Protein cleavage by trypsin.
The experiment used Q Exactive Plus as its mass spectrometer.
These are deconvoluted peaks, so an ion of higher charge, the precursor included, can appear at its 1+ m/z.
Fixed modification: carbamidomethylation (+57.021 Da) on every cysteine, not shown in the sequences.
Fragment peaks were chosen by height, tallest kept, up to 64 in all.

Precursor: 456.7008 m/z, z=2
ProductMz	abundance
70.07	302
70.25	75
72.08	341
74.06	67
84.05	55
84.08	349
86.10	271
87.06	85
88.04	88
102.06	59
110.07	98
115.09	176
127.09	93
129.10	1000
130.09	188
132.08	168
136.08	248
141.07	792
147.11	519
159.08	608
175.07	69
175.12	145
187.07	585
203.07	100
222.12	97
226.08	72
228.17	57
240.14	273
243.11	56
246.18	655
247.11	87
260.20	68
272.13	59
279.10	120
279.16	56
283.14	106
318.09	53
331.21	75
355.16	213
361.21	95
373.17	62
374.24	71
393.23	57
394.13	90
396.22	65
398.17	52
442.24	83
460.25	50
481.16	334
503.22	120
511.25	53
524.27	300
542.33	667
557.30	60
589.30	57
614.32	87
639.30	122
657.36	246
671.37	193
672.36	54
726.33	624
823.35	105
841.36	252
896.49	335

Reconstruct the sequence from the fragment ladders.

The neutral mass is 911.387 Da for the 2+ precursor at m/z 456.7008.

y fragments, read from the C-terminus, starting with one water and one proton (19.018):
y1 147.11: +128.09 = K
y2 246.18: +99.07 = V
y3 361.21: +115.03 = D
y4 524.27: +163.06 = Y
y5 639.30: +115.03 = D
y6 726.33: +87.03 = S
y7 841.36: +115.03 = D
Subtract the last y ion from the whole peptide (MH+): 71.03 = A

The match is ADSDYDVK (calculated mass 911.387 Da).

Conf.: 0.99
Annotated peaks: 129.10 = y1-18, 246.18 = y2, 726.33 = y6, 159.08 = a2, 187.07 = b2, 147.11 = y1, 84.08 = K-17 immonium, 72.08 = V immonium, 481.16 = int(DSDY), 524.27 = y4, 841.36 = y7, 136.08 = Y immonium, 130.09 = y1-17, 639.30 = y5, 823.35 = y7-18, 361.21 = y3, 394.13 = int(DYD), 88.04 = D immonium, 228.17 = y2-18, 318.09 = int(DSD)